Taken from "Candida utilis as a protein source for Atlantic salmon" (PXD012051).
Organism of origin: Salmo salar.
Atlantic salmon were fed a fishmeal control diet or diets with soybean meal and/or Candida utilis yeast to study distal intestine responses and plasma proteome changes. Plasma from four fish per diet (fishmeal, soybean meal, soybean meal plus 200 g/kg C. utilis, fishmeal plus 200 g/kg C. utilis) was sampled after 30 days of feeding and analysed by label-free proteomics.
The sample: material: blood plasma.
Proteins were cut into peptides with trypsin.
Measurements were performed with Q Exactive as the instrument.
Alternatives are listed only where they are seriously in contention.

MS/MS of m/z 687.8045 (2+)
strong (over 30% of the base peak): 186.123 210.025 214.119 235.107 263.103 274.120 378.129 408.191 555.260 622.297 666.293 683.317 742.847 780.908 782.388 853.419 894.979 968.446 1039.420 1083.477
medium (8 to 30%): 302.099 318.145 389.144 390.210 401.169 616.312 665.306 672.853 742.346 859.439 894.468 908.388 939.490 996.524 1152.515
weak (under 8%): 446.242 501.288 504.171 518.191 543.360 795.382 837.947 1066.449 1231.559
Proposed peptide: GSFDDAVQFC(+57.02)TK [99%]
PTMs: carbamidomethylation on C10
Molecular formula: C59H87N15O21S
Theoretical neutral mass: 1373.5922 Da
Bond coverage: 7 of 11
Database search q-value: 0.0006
Neutral mass: 1373.594 Da
Peptide ends: one end was not made by the enzyme
Fragment matches: 235.107 -> int SF, 263.103 -> int FD, 274.120 -> b3-H2O, 302.099 -> int DDA, 378.129 -> int FDD, 389.144 -> b4-H2O, 401.169 -> int DDAV, 408.191 -> y3, 446.242 -> int AVQF, 504.171 -> b5-H2O, 555.260 -> y4, 665.306 -> y5-H2O, 666.293 -> y5-NH3, 683.317 -> y5, 782.388 -> y6, 853.419 -> y7, 968.446 -> y8, 1066.449 -> y9-NH3, 1083.477 -> y9